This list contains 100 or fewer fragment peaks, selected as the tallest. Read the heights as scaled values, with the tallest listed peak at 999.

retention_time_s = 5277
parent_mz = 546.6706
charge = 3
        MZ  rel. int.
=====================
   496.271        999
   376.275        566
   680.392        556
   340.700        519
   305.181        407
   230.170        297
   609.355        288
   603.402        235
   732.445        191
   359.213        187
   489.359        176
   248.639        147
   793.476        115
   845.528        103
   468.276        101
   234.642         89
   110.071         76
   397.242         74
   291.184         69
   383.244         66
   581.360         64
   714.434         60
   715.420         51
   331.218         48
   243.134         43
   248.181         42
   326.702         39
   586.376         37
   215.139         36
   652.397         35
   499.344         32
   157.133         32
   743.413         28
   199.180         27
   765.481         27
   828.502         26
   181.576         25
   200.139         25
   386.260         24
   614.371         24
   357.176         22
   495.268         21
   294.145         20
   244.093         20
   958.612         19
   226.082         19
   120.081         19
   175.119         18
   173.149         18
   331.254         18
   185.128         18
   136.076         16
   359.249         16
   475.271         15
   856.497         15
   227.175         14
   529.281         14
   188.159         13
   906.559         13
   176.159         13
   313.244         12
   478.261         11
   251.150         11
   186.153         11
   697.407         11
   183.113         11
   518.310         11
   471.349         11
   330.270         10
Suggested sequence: [TMT6plex]-EHLAILENIK[TMT6plex]
Certainty: 0.99
Formula: C69[13C]8H130N16[15N]2O20; Theoretical neutral mass: 1636.9918 Da; Mass error: -1.1 ppm; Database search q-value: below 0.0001; Neutral mass: 1636.990 Da; Residues the ladder does not order: none
Identified fragments:
| m/z | ion |
|---|---|
| 110.071 | immonium H |
| 157.133 | internal LA-CO |
| 185.128 | internal LA |
| 199.180 | internal IL-CO |
| 215.139 | internal LE-CO |
| 226.082 | internal EN-H2O |
| 227.175 | internal IL |
| 230.170 | intact tag |
| 243.134 | internal LE |
| 244.093 | internal EN |
| 248.639 | b2++ |
| 251.150 | internal HL |
| 305.181 | b3++ |
| 331.218 | a1 |
| 340.700 | b4++ |
| 357.176 | internal LEN |
| 359.213 | b1 |
| 359.249 | y1-NH3 |
| 376.275 | y1 |
| 397.242 | b5++ |
| 468.276 | a2 |
| 471.349 | y2-H2O |
| 478.261 | b2-H2O |
| 489.359 | y2 |
| 496.271 | b2 |
| 518.310 | b7++ |
| 581.360 | a3 |
| 586.376 | y3-NH3 |
| 603.402 | y3 |
| 609.355 | b3 |
| 652.397 | a4 |
| 680.392 | b4 |
| 714.434 | y4-H2O |
| 715.420 | y4-NH3 |
| 732.445 | y4 |
| 765.481 | a5 |
| 793.476 | b5 |
| 828.502 | y5-NH3 |
| 845.528 | y5 |
| 906.559 | b6 |
| 958.612 | y6 |

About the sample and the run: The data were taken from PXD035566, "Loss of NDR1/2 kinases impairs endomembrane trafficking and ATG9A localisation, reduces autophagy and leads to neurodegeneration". Origin (species): Mus musculus. Enzyme used for proteolysis: trypsin. Acquisition details: instrument Orbitrap Eclipse, fragmentation HCD.